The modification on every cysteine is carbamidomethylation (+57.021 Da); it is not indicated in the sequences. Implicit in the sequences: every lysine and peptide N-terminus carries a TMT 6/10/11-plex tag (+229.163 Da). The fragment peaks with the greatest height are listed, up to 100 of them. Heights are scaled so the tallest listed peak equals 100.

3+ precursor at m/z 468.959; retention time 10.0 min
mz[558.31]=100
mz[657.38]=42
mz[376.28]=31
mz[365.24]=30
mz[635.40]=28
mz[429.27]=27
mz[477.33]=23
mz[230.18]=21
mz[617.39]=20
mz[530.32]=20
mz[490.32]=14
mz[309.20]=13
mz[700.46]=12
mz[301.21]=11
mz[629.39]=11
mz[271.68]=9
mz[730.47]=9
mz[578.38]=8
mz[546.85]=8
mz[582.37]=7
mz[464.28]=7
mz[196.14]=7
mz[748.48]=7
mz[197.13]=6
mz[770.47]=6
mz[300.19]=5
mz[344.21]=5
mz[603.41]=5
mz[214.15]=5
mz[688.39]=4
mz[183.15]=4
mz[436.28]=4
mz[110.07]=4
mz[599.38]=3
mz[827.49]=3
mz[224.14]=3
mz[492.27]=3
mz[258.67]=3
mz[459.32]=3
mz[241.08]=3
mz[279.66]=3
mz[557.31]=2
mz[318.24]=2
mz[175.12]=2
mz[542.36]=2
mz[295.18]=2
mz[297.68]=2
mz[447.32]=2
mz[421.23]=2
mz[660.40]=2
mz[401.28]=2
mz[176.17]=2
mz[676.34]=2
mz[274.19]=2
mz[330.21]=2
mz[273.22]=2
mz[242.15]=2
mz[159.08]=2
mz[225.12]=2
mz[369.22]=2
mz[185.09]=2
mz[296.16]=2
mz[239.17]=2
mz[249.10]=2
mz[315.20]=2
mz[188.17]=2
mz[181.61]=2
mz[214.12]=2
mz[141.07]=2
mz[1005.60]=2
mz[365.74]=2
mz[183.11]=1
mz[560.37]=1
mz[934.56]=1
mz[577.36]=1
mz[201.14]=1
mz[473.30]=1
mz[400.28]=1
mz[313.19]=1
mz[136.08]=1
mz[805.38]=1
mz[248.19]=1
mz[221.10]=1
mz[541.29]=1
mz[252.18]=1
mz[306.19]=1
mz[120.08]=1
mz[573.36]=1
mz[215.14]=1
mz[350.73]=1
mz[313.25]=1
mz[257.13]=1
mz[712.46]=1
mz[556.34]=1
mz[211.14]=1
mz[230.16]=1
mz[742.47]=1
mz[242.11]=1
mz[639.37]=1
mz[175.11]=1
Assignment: AQEVLGTTK
Chance of being right: 99%
Elemental formula: C56[13C]8H111N13[15N]2O19
Intensity explained: 60%
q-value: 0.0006
Protein: Lysine--tRNA ligase, heat inducible (lysU, P0A8N6)
Protein positions: 302-310
Organism: Escherichia coli
Order not fixed by the main ion series: none
Fragment ions:
* 141.07 = int. GT-H2O
* 159.08 = int. GT
* 230.16 = y2-H2O++
* 239.17 = y2++
* 273.22 = a1
* 301.21 = b1
* 309.20 = y4-H2O++
* 365.74 = y5-H2O++
* 376.28 = y1
* 401.28 = a2
* 429.27 = b2
* 459.32 = y2-H2O
* 477.33 = y2
* 530.32 = a3
* 541.29 = b3-NH3
* 558.31 = b3
* 560.37 = y3-H2O
* 578.38 = y3
* 617.39 = y4-H2O
* 629.39 = a4
* 635.40 = y4
* 639.37 = b4-H2O
* 657.38 = b4
* 730.47 = y5-H2O
* 742.47 = a5
* 748.48 = y5
* 770.47 = b5
* 827.49 = b6

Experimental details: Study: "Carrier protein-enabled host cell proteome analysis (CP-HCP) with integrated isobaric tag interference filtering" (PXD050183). The biological source of the sample is Escherichia coli. Experimental condition: strain: DH5-alpha; material: cell lysate digest; medium: LB broth. Digested with trypsin. The instrument in this experiment was Orbitrap Fusion; ions were fragmented by HCD.